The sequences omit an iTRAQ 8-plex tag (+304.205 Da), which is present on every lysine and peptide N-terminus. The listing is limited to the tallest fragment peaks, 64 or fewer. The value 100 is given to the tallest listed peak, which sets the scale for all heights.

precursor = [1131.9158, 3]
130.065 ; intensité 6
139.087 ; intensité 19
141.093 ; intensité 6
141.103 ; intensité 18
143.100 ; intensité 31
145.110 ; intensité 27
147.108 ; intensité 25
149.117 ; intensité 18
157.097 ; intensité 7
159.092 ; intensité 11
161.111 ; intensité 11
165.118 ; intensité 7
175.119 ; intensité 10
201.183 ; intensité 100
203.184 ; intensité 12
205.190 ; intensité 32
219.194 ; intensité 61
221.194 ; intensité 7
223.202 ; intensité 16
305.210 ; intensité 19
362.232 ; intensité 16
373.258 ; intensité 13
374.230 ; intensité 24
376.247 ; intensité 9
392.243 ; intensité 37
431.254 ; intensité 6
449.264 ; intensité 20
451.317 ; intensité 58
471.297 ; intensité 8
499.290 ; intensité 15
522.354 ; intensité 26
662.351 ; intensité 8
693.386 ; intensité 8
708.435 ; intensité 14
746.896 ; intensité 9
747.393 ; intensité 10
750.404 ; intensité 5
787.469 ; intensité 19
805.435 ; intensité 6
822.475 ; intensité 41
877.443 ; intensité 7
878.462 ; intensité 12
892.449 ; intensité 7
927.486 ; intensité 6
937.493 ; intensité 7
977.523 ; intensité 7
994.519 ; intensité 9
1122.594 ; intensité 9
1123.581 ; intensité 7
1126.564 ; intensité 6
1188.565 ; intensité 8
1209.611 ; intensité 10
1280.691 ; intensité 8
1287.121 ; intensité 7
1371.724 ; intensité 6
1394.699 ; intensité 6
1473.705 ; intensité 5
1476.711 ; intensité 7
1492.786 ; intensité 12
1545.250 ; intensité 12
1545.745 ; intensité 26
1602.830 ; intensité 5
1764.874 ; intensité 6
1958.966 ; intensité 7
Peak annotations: 451.317 (y1 +K), 522.354 (y2 +A), 708.435 (y3 +W), 822.475 (y4 +N), 937.493 (y5 +N(+0.98)), 994.519 (y6 +G), 1122.594 (y8 +GA), 1209.611 (y9 +S), 1394.699 (y11 +GQ), 392.243 (b1 +S), 449.264 (b2 +G), 693.386 (b4 +PF), 750.404 (b5 +G), 878.462 (b6 +Q), 977.523 (b7 +V), 1280.691 (b9 +FR), 1492.786 (b11 +PD), 746.896 (b11++), 877.443 (b13++ +NF), 805.435 (y4-NH3), 1126.564 (y18-H2O++), 431.254 (b2-H2O), 159.092 (imm. W), 305.210 (intact tag), 747.393 (b11++ iso1)
Leading candidate: SGPFGQVFRPDNFVFGQSGAGN(+0.98)NWAK - 98%
Formula: C141[13C]14H225N41[15N]2O43
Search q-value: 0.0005
Precursor neutral mass: 3392.726 Da
Residues whose order the peaks leave open: P3-F4, F8-R9, P10-D11, N12-F13, V14-F15, G16-Q17, G19-A20

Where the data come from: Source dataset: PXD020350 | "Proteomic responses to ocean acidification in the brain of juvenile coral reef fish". The sample is from Acanthochromis polyacanthus. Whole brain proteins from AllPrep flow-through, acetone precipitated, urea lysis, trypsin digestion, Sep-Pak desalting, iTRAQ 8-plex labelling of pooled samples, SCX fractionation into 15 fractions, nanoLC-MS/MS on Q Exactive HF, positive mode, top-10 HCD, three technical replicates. Sample conditions: material: whole brain; time: juvenile, 5 weeks old; extract: protein, tryptic peptides, SCX fractionated; mixed channels: control and elevated CO2 (short-term, long-term, inter-generational) for sensitive and tolerant parental phenotypes. Digestion was done with trypsin. Instrument used: Q Exactive HF.